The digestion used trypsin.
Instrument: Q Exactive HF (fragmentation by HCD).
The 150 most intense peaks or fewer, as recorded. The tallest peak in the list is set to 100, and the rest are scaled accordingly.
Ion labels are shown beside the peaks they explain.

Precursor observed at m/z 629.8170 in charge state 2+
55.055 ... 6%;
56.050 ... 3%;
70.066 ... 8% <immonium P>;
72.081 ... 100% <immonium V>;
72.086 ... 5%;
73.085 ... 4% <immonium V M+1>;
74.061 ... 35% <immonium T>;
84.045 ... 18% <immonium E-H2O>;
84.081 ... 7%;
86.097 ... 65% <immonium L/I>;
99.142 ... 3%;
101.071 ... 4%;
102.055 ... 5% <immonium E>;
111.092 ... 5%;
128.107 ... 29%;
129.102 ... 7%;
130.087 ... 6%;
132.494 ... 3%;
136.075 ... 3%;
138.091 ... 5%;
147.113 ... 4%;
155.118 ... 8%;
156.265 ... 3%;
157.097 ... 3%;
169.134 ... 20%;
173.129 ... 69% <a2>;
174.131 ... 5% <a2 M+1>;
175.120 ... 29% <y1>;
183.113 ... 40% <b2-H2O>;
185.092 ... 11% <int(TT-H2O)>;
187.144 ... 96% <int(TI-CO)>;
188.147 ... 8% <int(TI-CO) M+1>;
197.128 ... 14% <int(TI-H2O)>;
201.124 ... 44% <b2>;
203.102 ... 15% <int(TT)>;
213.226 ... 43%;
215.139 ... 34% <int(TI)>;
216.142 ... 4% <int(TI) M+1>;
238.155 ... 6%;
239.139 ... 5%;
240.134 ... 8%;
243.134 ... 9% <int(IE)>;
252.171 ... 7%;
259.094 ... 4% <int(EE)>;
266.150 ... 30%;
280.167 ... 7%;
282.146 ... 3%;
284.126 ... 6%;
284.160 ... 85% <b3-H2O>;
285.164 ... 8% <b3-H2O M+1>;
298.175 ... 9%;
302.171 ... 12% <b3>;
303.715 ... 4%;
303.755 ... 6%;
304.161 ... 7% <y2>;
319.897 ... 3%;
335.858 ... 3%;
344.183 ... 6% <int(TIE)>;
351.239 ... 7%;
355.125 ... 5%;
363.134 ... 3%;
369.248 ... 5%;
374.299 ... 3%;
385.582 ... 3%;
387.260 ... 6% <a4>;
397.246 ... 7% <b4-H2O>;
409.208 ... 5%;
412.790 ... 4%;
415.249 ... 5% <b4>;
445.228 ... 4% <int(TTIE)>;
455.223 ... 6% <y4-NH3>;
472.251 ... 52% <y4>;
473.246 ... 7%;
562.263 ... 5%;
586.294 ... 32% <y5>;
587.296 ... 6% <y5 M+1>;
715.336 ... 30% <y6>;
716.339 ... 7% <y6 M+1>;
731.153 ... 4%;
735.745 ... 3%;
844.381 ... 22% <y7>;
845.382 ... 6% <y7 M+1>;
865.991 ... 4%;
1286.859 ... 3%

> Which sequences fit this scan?
VTTIEENPAER
Confidence in the match: 0.99
Next best: none in contention

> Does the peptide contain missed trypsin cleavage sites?
There are none.

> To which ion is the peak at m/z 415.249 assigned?
m/z 415.249 is assigned as b4, that is, the first 4 residues (VTTI), charge 1+.

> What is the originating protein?
DNA-directed RNA polymerase subunit beta' (rpoC, A0A3F3H2A3), residues 980 to 990.

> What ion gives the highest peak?
m/z 72.081 is identified as immonium V, representing the immonium ion of valine.